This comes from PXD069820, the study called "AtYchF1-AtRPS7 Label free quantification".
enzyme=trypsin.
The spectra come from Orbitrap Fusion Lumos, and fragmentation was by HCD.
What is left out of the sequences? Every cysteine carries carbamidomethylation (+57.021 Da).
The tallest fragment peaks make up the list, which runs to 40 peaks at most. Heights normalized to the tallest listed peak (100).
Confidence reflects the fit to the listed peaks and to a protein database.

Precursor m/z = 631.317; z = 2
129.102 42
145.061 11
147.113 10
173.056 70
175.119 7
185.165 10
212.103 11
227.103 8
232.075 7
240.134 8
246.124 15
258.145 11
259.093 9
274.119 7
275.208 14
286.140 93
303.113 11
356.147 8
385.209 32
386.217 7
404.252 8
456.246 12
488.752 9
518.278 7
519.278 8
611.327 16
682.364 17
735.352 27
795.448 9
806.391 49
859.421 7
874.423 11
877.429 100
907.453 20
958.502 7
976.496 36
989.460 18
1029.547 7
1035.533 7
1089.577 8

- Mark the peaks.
  129.102,y(1)-H2O
145.061,a(1)
147.113,y(1)
173.056,b(1)
258.145,a(2)
275.208,y(2)
286.140,b(2)
385.209,b(3)
404.252,y(3)
456.246,b(4)
488.752,y(9)++
519.278,y(4)
735.352,y(6)
806.391,y(7)
859.421,y(8)-H2O
877.429,y(8)
976.496,y(9)
1089.577,y(10)

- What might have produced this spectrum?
  [+43.0058]-ELVAASEDEKK [fairly confident]

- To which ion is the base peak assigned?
  Assignment for m/z 877.429: y(8), i.e. the last 8 residues (AASEDEKK), charge 1+.

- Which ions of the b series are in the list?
  b1, b2, b3 and b4.

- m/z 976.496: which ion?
  At m/z 976.496 the ion is y(9), which denotes the last 9 residues (VAASEDEKK), charge 1+.